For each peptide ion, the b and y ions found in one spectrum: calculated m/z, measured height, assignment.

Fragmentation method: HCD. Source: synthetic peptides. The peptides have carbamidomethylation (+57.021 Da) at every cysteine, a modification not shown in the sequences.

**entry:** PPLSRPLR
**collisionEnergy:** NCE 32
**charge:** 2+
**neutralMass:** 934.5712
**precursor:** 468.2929
Mz 175.119 Int 33 = y1
Mz 195.113 Int 1 = b2
Mz 371.240 Int 2 = y6 2+
Mz 385.256 Int 14 = y3
Mz 419.767 Int 100 = y7 2+
Mz 551.330 Int 7 = b5
Mz 628.389 Int 2 = y5
Mz 741.473 Int 3 = y6
Mz 761.467 Int 12 = b7
Mz 838.526 Int 29 = y7
//

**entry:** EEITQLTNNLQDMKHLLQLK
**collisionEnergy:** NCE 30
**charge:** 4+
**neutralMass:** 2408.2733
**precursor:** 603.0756
Mz 147.113 Int 21 = y1
Mz 259.092 Int 49 = b2
Mz 260.197 Int 8 = y2
Mz 372.177 Int 7 = b3
Mz 440.292 Int 6 = y7 2+
Mz 473.224 Int 5 = b4
Mz 501.340 Int 9 = y4
Mz 505.813 Int 6 = y8 2+
Mz 563.326 Int 9 = y9 2+
Mz 565.979 Int 7 = y14 3+
Mz 601.283 Int 10 = b5
Mz 603.673 Int 24 = y15 3+
Mz 614.424 Int 7 = y5
Mz 627.355 Int 42 = y10 2+
Mz 646.359 Int 8 = y16 3+
Mz 683.897 Int 40 = y11 2+
Mz 740.919 Int 40 = y12 2+
Mz 751.482 Int 29 = y6
Mz 797.940 Int 69 = y13 2+
Mz 848.464 Int 100 = y14 2+
Mz 905.006 Int 64 = y15 2+
Mz 1010.618 Int 6 = y8
Mz 1125.645 Int 9 = y9
//

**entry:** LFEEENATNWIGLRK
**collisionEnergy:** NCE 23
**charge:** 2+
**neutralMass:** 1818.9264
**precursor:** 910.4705
Mz 261.160 Int 46 = b2
Mz 303.214 Int 20 = y2
Mz 473.319 Int 100 = y4
Mz 586.404 Int 25 = y5
Mz 715.873 Int 39 = y12 2+
Mz 772.483 Int 22 = y6
Mz 780.394 Int 77 = y13 2+
Mz 837.418 Int 22 = b14 2+
Mz 853.928 Int 43 = y14 2+
Mz 886.526 Int 19 = y7
Mz 987.573 Int 49 = y8
Mz 1058.611 Int 21 = y9
Mz 1172.653 Int 43 = y10
Mz 1301.696 Int 14 = y11
//

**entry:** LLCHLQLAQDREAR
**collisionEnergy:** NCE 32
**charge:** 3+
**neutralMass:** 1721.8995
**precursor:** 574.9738
Mz 175.119 Int 7 = y1
Mz 227.175 Int 10 = b2
Mz 246.156 Int 18 = y2
Mz 266.154 Int 6 = y4 2+
Mz 375.199 Int 2 = y3
Mz 387.206 Int 5 = b3
Mz 387.696 Int 1 = y6 2+
Mz 423.215 Int 4 = y7 2+
Mz 479.757 Int 7 = y8 2+
Mz 524.265 Int 4 = b4
Mz 531.300 Int 7 = y4
Mz 543.786 Int 29 = y9 2+
Mz 600.328 Int 60 = y10 2+
Mz 637.349 Int 2 = b5
Mz 646.327 Int 1 = y5
Mz 668.858 Int 73 = y11 2+
Mz 674.861 Int 1 = b11 2+
Mz 739.383 Int 3 = b12 2+
Mz 748.873 Int 100 = y12 2+
Mz 765.408 Int 2 = b6
Mz 774.901 Int 1 = b13 2+
Mz 805.415 Int 14 = y13 2+
Mz 845.422 Int 1 = y7
Mz 878.492 Int 1 = b7
Mz 958.506 Int 1 = y8
//